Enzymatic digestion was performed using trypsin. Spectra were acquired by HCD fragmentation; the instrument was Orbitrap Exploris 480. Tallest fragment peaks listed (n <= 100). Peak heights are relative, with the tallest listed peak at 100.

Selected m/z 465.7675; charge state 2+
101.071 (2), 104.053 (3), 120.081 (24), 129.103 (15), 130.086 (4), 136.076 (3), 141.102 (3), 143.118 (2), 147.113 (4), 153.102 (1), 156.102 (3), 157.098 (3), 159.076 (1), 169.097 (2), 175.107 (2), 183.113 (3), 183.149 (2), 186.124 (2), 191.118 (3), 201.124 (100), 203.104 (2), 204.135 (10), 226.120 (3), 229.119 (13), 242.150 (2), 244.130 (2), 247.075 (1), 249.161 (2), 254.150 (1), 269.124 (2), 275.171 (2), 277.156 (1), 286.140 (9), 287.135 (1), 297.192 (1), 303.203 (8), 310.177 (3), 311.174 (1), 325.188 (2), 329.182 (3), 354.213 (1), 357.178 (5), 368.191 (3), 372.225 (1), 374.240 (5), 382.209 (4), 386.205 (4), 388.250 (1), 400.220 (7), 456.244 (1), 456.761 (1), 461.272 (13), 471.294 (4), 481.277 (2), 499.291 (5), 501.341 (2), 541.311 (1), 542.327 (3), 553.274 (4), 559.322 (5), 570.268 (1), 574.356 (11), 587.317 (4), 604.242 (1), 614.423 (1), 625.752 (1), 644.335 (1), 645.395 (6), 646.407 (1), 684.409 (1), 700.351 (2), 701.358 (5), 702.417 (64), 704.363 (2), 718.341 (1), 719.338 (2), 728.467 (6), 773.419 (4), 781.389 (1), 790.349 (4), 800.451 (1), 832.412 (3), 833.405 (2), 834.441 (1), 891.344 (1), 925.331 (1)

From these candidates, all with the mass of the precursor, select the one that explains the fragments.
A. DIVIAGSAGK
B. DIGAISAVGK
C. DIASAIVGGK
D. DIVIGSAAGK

Option B.

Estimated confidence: almost certain
Annotated peaks: 129.103 is y1-H2O | 130.086 is y1-NH3 | 147.113 is y1 | 157.098 is int. VG | 159.076 is int. SA | 186.124 is y2-H2O | 201.124 is a2 | 204.135 is y2 | 229.119 is b2 | 242.150 is int. IGA | 286.140 is b3 | 303.203 is y3 | 329.182 is a4 | 357.178 is b4 | 374.240 is y4 | 456.761 is prec-H2O^2 | 461.272 is y5 | 574.356 is y6 | 645.395 is y7 | 684.409 is y8-H2O | 702.417 is y8
Probably co-isolated: TTNLLIAGK/2 at m/z 465.79, with 203.104 is b2 | 275.171 is y3 | 501.341 is y5 | 614.423 is y6 | 728.467 is y7